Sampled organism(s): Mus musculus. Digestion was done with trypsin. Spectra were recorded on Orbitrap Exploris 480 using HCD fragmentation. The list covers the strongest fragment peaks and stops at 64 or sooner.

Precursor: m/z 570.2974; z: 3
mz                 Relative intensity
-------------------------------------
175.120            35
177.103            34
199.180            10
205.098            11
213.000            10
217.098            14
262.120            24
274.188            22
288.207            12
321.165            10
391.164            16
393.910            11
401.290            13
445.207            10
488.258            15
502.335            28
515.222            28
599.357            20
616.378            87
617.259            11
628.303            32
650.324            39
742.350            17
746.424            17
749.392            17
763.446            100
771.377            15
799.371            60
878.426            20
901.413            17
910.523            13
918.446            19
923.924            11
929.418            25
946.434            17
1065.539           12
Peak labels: 763.446 (y6), 616.378 (y5), 799.371 (b7), 175.120 (y1), 177.103 (int GF-28), 628.303 (b5), 515.222 (b4), 502.335 (y4), 929.418 (b8-17), 262.120 (int FN), 599.357 (y5-17), 918.446 (a8), 746.424 (y6-17), 946.434 (b8), 742.350 (b6), 771.377 (a7), 910.523 (y7), 401.290 (y3), 288.207 (y2), 205.098 (int GF)
Putative peptide: NRDELNGFFNTLIR
Probability: 99%
Modified residues: none; Monoisotopic mass: 1707.8693 Da; Mass error: +0.6 ppm; Cleavages seen: 10 of 13; Source protein: Thromboxane-A synthase (Tbxas1, P36423); Position in protein: 247-260; Protein's organism: Mus musculus; Observed mass: 1707.870 Da